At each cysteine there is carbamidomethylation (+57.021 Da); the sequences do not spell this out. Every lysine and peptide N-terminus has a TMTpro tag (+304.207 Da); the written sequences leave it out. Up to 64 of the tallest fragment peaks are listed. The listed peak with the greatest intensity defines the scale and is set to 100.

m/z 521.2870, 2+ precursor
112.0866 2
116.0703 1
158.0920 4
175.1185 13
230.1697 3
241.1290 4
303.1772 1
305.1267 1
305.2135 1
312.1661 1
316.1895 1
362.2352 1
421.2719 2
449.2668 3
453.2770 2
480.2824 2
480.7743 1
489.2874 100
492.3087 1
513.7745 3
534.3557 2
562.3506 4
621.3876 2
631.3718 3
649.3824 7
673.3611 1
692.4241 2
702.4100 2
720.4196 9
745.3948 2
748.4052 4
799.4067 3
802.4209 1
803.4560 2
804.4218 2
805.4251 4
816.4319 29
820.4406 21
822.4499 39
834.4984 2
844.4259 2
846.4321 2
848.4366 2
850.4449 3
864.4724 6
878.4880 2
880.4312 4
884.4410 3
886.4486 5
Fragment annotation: 112.0866 [immonium R-NH3], 158.0920 [y1-NH3+], 175.1185 [y1+], 305.1267 [y2-NH3+], 305.2135 [cleaved tag], 362.2352 [b1+], 421.2719 [a2+], 449.2668 [b2+], 489.2874 [prec-CH4SO++], 534.3557 [a3+], 562.3506 [b3+], 621.3876 [a4+], 631.3718 [b4-H2O+], 649.3824 [b4+], 692.4241 [a5+], 702.4100 [b5-H2O+], 720.4196 [b5+], 803.4560 [b6-CH4SO+]
Suggested sequence: GSLSAM(ox)R (95%) or SLGSAM(ox)R (5%)
Different peptides fit this precursor.
Modified residues: oxidation on M6
Elemental formula: C36[13C]7H77N11[15N]2O14S
Calculated mass: 1040.5609 Da
Backbone bonds with an ion: 6 of 6
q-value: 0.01
Protein's organism: Homo sapiens
Neutral mass: 1040.559 Da
Residues whose order the peaks leave open: none

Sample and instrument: The sample derives from Homo sapiens. Digestion of the proteins employed trypsin. The instrument was Orbitrap Exploris 480, and the fragmentation method was HCD.